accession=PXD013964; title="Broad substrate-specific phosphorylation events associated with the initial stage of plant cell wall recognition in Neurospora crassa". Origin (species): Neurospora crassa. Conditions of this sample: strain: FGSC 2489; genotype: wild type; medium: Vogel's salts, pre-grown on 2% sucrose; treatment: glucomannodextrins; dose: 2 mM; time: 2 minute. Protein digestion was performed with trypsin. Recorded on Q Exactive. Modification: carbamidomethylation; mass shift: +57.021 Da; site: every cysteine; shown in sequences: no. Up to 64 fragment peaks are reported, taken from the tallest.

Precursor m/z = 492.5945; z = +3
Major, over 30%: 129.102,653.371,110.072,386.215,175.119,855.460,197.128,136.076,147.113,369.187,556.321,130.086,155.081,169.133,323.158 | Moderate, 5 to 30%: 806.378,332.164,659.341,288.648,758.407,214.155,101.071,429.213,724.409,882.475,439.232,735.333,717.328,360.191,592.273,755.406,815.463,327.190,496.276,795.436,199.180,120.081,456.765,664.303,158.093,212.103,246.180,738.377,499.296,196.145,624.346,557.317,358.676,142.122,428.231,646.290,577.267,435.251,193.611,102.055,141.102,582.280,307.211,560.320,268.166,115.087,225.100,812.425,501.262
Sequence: QLSGAHSAAPGIPNR
Confidence in the match: very strong
Next best: none
Modified residues: none; Formula: C62H102N22O20; Calculated mass: 1474.7641 Da; Error: -1.6 ppm; Matched intensity: 50%; Bond coverage: 8 of 14; Protein: Uncharacterized protein (NCU00072, Q7RX78); Position in protein: 182-196; Taxon: Neurospora crassa; Observed mass: 1474.762 Da; Residues the ladder does not order: Q1-H6, P13-N14
Fragment annotation:
| m/z | ion |
|---|---|
| 101.071 | a1 |
| 110.072 | immonium H |
| 155.081 | int. PG |
| 158.093 | y1-NH3 |
| 175.119 | y1 |
| 193.611 | y3++ |
| 212.103 | int. PN |
| 214.155 | a2 |
| 225.100 | int. HS |
| 268.166 | int. PGI |
| 288.648 | b6-H2O++ |
| 327.190 | y6++ |
| 332.164 | b7-H2O++ |
| 369.187 | y3-NH3 |
| 386.215 | y3 |
| 439.232 | b5-H2O |
| 499.296 | y4 |
| 501.262 | y10-H2O++ |
| 556.321 | y5 |
| 577.267 | b6-NH3 |
| 653.371 | y6 |
| 664.303 | b7-NH3 |
| 724.409 | y7 |
| 735.333 | b8-NH3 |
| 795.436 | y8 |
| 806.378 | b9-NH3 |
| 882.475 | y9 |